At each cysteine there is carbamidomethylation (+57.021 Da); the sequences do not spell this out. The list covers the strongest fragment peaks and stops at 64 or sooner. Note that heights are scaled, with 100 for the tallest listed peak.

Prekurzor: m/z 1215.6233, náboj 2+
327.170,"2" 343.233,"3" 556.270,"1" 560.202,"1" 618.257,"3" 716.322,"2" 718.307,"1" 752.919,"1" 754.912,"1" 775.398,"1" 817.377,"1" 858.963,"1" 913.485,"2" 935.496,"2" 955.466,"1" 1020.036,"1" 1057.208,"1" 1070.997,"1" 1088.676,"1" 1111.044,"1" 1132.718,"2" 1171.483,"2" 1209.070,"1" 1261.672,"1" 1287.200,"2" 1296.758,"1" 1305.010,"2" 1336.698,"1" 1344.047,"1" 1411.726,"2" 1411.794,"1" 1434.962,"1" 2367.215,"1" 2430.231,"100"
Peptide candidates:
- DWSDLVTPQGIM(+15.99)GIFAKPDPVK - possible, 60%
Neutral mass: 2429.232 Da
Ion assignments: [(343.233, "y3+"), (716.322, "b6+"), (817.377, "b7+"), (2430.231, "p+")]

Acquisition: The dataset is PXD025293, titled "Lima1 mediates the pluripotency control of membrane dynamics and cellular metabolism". Species sampled: Mus musculus. Sample details: treatment: proximity-dependent biotinylation of Lima1 interactors; extract: anti-biotin antibody enrichment of biotinylated peptides. Cleaved with trypsin. Instrument = timsTOF Pro. Fragment m/z values are singly charged equivalents where a charge could be assigned, and as recorded otherwise.